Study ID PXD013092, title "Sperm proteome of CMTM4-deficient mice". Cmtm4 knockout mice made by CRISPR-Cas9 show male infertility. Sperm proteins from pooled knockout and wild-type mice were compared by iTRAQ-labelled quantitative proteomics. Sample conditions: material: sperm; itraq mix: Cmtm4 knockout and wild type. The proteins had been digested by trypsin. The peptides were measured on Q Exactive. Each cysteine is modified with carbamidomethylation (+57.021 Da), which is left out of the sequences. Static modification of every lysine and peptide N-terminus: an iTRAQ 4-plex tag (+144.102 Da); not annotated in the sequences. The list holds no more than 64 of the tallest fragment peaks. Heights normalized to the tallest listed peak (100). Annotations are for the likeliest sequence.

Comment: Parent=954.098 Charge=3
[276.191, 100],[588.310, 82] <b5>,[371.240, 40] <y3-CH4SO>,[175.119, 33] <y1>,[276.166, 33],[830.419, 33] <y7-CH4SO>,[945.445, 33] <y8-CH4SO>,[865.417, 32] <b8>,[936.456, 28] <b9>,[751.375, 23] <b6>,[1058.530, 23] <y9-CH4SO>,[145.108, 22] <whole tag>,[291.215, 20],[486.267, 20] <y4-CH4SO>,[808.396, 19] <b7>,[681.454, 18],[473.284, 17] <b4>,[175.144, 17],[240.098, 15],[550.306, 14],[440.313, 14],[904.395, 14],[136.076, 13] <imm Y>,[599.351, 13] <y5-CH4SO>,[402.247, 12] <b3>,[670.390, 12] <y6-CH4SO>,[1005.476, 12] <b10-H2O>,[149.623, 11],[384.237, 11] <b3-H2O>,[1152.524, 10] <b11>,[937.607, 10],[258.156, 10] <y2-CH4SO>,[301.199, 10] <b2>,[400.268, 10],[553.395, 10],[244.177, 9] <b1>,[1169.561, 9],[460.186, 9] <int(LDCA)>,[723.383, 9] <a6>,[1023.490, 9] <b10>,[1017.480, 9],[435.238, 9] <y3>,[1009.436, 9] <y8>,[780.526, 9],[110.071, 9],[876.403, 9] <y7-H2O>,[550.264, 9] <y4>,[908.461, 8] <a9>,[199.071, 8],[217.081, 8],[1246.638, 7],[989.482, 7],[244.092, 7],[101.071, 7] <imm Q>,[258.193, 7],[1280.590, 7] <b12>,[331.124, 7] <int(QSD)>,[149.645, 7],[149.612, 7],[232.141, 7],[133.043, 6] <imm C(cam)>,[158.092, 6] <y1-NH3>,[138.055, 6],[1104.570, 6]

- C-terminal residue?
  Arginine [R].

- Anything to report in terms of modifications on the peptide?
  Yes: oxidation on M24.

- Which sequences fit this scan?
  VGTADYGGASEQSDQQLDCALDLM(ox)R [almost certain]

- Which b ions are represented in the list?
  b1, b2, b3, b4, b5, b6, b7, b8, b9, b10, b11 and b12.